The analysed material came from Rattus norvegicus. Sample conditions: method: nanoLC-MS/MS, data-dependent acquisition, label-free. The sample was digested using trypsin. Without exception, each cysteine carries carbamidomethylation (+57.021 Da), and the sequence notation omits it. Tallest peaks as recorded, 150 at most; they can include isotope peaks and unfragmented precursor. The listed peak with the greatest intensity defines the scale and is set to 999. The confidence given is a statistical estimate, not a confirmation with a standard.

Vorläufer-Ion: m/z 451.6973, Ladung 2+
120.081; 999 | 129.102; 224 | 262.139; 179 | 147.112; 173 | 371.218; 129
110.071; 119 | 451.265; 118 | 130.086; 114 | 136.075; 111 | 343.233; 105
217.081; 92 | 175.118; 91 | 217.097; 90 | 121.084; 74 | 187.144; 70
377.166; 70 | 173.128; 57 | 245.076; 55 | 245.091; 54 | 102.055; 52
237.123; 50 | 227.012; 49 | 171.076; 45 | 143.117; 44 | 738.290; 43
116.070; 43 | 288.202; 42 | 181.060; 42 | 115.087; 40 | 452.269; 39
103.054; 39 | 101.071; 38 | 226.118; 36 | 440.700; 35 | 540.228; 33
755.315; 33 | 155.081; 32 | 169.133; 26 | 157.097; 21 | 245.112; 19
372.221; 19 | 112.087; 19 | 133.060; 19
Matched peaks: y1 +K at 147.112, y2 +D at 262.139, y3 +D at 377.166, y4 +Y at 540.228, y6 +NT at 755.315, y1-H2O at 129.102, y1-NH3 at 130.086, y2-NH3 at 245.112, y6-NH3 at 738.290, b2-NH3 at 245.091, F immonium at 120.081, Y immonium at 136.075, F immonium isotope at 121.084
First choice: FNTYDDK (prob. 0.99)
Calculated monoisotopic mass: 901.3818 Da | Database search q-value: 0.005 | Source protein: Meprin A subunit alpha (Mep1a, Q64230) | Neutral mass: 901.380 Da | Cleavage: one end was not made by the enzyme | Order not fixed by the main ion series: N2-T3